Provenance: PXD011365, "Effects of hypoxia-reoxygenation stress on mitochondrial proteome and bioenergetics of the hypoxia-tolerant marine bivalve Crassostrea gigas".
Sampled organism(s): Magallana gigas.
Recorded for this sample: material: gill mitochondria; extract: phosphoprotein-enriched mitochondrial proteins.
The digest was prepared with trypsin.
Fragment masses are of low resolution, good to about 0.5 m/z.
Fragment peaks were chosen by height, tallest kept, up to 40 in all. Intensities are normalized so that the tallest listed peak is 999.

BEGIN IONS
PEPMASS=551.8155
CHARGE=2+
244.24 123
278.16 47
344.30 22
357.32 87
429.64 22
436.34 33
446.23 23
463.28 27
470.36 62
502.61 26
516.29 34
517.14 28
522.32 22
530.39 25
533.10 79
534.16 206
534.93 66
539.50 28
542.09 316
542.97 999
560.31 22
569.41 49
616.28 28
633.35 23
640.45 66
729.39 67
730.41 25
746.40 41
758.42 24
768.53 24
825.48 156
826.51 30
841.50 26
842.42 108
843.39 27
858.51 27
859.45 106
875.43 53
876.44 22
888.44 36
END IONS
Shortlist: {"YNGQAVIIPK": "firm"}
Modifications: none; Error: -1.6 ppm; Intensity explained: 74%; Backbone bonds with an ion: 7 of 9; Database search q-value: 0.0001; Protein: Lysophosphatidic acid phosphatase type 6 (A0A8W8P0T4); Location: 396-405; Organism: Magallana gigas; Order taken from the database: Y1-N2, P9-K10
Assigned peaks:
  244.24 y2
  357.32 y3
  470.36 y4
  569.41 y5
  640.45 y6
  768.53 y7
  825.48 y8
  278.16 b2
  463.28 b4
  534.16 b5
  633.35 b6
  746.40 b7
  859.45 b8
  446.23 b4-NH3
  516.29 b5-H2O
  616.28 b6-NH3
  729.39 b7-NH3
  841.50 b8-H2O
  842.42 b8-NH3
  542.97 precursor-H2O²⁺
  730.41 b7-NH3 13C
  826.51 y8 13C
  843.39 b8-NH3 13C